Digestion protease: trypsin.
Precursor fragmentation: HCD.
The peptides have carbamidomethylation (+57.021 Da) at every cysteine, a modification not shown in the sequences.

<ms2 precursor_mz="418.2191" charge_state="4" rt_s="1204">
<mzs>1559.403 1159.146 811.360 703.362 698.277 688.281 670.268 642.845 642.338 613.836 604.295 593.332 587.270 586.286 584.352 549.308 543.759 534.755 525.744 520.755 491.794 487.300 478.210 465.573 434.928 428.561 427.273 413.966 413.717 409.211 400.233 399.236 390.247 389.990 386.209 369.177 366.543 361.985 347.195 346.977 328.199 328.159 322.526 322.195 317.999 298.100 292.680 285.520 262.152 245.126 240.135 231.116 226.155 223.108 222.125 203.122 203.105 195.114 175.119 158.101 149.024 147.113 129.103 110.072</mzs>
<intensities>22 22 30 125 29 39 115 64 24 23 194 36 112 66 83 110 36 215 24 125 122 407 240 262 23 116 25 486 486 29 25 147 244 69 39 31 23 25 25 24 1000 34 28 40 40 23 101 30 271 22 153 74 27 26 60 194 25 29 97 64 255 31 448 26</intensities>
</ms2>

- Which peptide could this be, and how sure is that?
  EKEGEDERLPPKSR - secure

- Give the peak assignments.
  [(175.12, "y1"), (195.11, "internal PP"), (226.16, "internal PK"), (240.14, "b2-H2O"), (245.13, "y2-NH3"), (262.15, "y2"), (292.68, "y5(2+)"), (328.20, "y8(3+)"), (366.54, "y9(3+)"), (369.18, "b3-H2O"), (390.25, "y3"), (399.24, "internal ERL"), (413.72, "precursor-H2O(4+)"), (413.97, "precursor-NH3(4+)"), (427.27, "y7(2+)"), (428.56, "y11(3+)"), (478.21, "b8-H2O(2+)"), (487.30, "y4"), (491.79, "y8(2+)"), (534.76, "b9-H2O(2+)"), (543.76, "b9(2+)"), (549.31, "y9(2+)"), (584.35, "y5"), (642.34, "y11(2+)"), (670.27, "b6-H2O"), (688.28, "b6")]

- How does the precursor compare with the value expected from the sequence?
  From the calculated m/z, 418.2181, an error of +2.5 ppm follows.

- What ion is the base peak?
  Ion y8(3+) is the peak at m/z 328.199: the last 8 residues (ERLPPKSR), charge 3+.

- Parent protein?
  CXADR-like membrane protein (CLMP, Q9H6B4), residues 171 to 184.

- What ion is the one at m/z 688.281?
  The annotation at m/z 688.281 is b6, which stands for the first 6 residues (EKEGED), charge 1+.